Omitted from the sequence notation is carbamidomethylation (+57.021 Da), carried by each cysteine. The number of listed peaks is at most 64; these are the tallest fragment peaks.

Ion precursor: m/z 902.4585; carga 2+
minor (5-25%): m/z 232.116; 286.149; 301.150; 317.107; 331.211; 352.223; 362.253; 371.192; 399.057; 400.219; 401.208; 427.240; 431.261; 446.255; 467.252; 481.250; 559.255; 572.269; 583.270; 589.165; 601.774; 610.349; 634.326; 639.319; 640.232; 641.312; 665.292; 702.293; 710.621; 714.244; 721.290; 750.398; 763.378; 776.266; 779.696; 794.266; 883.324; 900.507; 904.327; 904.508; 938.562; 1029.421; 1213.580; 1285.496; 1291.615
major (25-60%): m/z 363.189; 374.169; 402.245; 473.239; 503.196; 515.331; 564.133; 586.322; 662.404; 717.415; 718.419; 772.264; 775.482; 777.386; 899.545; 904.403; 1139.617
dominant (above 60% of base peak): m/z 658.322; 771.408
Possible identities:
* LAADFM[+15.9949]SNYIFLAVGR (secure, 99%)
Mods: oxidation on M6 | Elemental formula: C83H126N20O23S | Theoretical neutral mass: 1802.9025 Da | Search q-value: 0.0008
Peak assignments:
ion	m/z
y3	331.21
y4	402.25
y5	515.33
y6	662.40
y7	775.48
y8	938.56
y10	1139.62
b4	371.19
b6	665.29
b9	1029.42

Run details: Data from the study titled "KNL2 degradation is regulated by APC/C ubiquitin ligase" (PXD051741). The biological material was derived from Arabidopsis thaliana. The sample: extract: IgG bead affinity purification, in-gel tryptic digest. Cleaved with trypsin. Measurements were performed with maXis as the instrument.